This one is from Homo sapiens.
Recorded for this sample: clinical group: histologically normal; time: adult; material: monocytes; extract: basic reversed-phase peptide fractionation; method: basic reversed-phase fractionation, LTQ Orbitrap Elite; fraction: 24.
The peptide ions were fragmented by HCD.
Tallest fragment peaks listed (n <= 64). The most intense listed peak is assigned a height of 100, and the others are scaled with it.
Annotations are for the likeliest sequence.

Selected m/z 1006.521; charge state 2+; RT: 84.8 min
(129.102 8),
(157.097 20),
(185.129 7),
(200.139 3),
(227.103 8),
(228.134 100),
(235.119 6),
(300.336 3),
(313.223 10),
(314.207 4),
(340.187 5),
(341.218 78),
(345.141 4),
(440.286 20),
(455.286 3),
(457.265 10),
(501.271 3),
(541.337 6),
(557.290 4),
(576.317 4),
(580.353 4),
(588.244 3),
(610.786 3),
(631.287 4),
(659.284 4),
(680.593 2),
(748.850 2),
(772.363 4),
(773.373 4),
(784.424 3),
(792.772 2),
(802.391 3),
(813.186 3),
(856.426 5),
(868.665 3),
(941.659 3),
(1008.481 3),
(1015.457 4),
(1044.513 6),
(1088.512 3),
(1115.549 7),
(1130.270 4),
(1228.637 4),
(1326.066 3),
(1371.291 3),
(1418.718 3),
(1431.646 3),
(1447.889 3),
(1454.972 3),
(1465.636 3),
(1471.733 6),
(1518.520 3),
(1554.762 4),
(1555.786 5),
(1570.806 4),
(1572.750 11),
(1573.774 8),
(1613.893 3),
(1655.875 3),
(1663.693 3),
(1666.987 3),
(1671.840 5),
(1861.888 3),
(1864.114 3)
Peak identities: 457.265 = y4, 856.426 = y7 +FDH, 1044.513 = y9 +ST, 1115.549 = y10 +A, 1228.637 = y11 +I, 1471.733 = y14 +GGE, 1572.750 = y15 +T, 1671.840 = y16 +V, 157.097 = b1 +(+43.01)-L, 228.134 = b2 +A, 341.218 = b3 +L, 440.286 = b4 +V, 541.337 = b5 +T, 784.424 = b8 +GGE, 1418.718 = b14, 1555.786 = b15 +H, 576.317 = y5-H2O, 1554.762 = y15-H2O, 580.353 = b6-H2O, 129.102 = a1, 200.139 = a2, 313.223 = a3, 185.129 = int(AL), 227.103 = int(PE), 235.119 = int(HP), 314.207 = int(LVT), 340.187 = int(PEL), 345.141 = int(TGGE)
Ranked matches:
  (+43.01)-LALVTGGEIASTFDHPELV [confident]
Chemical formula: C90H142N22O30; Intensity explained: 76%; Protein: T-complex protein 1 subunit beta (CCT2, P78371); Position in protein: 323-341; Species: Homo sapiens; Residues whose order the peaks leave open: G6-E8, S11-T12, F13-D14, P16-V19